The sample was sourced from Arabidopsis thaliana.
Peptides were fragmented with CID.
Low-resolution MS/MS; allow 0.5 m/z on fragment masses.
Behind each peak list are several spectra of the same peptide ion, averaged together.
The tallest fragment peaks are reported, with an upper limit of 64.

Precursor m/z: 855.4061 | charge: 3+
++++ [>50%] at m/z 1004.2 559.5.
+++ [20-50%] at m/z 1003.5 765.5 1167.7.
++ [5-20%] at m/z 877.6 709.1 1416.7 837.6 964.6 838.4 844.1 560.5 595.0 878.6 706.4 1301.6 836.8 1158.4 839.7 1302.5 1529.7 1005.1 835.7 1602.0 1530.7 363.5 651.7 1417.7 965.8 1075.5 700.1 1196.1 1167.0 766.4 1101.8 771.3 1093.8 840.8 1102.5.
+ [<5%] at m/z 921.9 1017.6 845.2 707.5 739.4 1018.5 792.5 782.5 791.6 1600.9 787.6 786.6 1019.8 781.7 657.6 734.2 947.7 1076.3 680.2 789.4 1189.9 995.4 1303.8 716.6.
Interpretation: [Acetyl]-MISRSY[Phospho]TNLLDLASGNFPVMGR
Chance of being right: 0.80
Competing matches: [Acetyl]-MIS[Phospho]RSYTNLLDLASGNFPVMGR [0.10]; [Acetyl]-MISRS[Phospho]YTNLLDLASGNFPVMGR [0.05]
The doubt is over which residue is modified.
Protein match: Probable alpha,alpha-trehalose-phosphate synthase [UDP-forming] 7 (TPS7, Q9LMI0)
Marked peaks for the leading candidate:
mz,ion
559.5,y5
1003.5,b17++
765.5,b12++
877.6,y8
709.1,b11++
1416.7,b11
964.6,y9
844.1,y16-H2O++
560.5,y5 isotope
595.0,b9++
878.6,y8 isotope
706.4,y6
1301.6,b10
1158.4,b20-H2O++ or b20-NH3++
1302.5,b10 isotope
1529.7,b12
1530.7,b12 isotope
1417.7,b11 isotope
965.8,y9 isotope
1075.5,b8
1101.8,b19++
1017.6,y10-H2O
707.5,y6 isotope
1600.9,b13